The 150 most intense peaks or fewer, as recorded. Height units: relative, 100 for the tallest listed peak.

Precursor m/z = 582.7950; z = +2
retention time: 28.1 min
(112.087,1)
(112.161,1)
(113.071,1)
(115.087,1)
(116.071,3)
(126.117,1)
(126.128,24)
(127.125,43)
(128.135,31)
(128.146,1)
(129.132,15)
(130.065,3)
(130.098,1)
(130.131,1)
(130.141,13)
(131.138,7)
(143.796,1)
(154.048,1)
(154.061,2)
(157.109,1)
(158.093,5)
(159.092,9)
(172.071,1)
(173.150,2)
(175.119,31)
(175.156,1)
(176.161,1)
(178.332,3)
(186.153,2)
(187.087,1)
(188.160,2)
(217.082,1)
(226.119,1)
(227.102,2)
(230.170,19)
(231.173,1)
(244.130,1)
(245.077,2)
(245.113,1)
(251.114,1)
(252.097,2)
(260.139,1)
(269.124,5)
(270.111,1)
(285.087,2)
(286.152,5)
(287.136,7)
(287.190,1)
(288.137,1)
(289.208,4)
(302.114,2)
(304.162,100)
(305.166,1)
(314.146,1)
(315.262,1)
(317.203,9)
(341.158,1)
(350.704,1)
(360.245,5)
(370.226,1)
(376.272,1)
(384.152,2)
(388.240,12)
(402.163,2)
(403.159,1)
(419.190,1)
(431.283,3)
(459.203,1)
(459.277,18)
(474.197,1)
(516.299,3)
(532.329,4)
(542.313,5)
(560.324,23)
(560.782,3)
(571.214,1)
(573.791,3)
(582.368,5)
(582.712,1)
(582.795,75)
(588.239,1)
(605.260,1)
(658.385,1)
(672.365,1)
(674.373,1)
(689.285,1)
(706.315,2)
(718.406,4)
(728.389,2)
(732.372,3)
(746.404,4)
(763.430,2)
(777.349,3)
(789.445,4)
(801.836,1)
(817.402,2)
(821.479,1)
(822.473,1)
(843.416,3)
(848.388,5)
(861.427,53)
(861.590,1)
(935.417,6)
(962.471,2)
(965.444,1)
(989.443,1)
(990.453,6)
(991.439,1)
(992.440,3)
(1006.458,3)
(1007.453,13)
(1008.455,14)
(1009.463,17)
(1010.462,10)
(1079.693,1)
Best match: (+229.16)-SAATWDER
Certainty: almost certain
PTMs: a TMT 6/10/11-plex tag on the N-terminus | Calculated mass: 1163.5774 Da | Precursor mass error: -1.7 ppm | Intensity explained: 79% | Bonds covered: 7 of 7 | Species: Homo sapiens
Interpreted peaks: 112.087 immonium R-17; 126.117 tag reporter; 126.128 tag reporter; 127.125 tag reporter; 128.135 tag reporter; 129.132 tag reporter; 130.131 tag reporter; 130.141 tag reporter; 131.138 tag reporter; 157.109 y1-18; 158.093 y1-17; 159.092 immonium W; 175.119 y1; 217.082 internal DE-28; 226.119 internal AAT-18; 230.170 intact tag; 231.173 intact tag 13C; 244.130 internal AAT; 245.077 internal DE; 260.139 internal TW-28; 286.152 y2-18; 287.136 y2-17; 288.137 internal TW; 289.208 a1; 302.114 internal WD; 304.162 y2; 305.166 y2 13C; 317.203 b1; 360.245 a2; 370.226 b2-18; 388.240 b2; 402.163 y3-17; 403.159 internal TWD; 419.190 y3; 431.283 a3; 459.277 b3; 474.197 internal ATWD; 532.329 a4; 542.313 b4-18; 560.324 b4; 573.791 precursor-18^2; 582.795 precursor^2; 588.239 y4-17; 689.285 y5-17; 706.315 y5; 718.406 a5; 728.389 b5-18; 746.404 b5; 777.349 y6; 843.416 b6-18; 848.388 y7; 861.427 b6

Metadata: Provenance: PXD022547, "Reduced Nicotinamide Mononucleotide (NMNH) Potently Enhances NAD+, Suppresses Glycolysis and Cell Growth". The sample comes from Homo sapiens. Proteins were proteolysed with trypsin. For these measurements the instrument was Orbitrap Fusion Lumos and fragmentation was done by HCD.